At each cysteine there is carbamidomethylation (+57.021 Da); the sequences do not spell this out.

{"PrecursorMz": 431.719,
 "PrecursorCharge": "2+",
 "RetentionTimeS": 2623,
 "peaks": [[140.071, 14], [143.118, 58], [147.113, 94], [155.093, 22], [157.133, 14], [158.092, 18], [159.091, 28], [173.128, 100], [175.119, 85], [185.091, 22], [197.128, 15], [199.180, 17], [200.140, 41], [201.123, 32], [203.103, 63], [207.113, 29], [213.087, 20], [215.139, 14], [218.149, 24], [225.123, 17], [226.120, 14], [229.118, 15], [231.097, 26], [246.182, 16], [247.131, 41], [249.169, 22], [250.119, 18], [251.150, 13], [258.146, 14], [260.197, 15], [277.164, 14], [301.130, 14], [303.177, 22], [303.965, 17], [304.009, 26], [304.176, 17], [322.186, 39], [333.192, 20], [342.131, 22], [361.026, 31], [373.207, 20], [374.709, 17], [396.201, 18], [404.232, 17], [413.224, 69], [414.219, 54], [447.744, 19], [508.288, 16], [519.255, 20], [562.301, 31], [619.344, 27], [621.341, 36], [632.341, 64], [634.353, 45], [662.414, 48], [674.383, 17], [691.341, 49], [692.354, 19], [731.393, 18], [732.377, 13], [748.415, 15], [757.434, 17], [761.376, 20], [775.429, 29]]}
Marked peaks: 147.113 (y1 +K), 333.192 (y2 +W), 404.232 (y3 +A), 519.255 (y4 +D), 632.341 (y5 +L), 761.376 (y6 +E), 231.097 (b2 +TE), 213.087 (b2-H2O), 203.103 (a2), 159.091 (imm W)
Leading candidate: TELDAWK
Probability: 0.99
Elemental formula: C39H59N9O13 | Explained intensity: 20% | Organism: Bos taurus | Precursor neutral mass: 861.423 Da | Stretches of unproven order: none

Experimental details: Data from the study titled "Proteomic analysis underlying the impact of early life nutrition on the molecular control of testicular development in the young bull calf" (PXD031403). The sample derives from Bos taurus. Sample conditions: material: testes parenchyma. The enzyme used for digestion was trypsin. Run on Q Exactive, fragmented with HCD.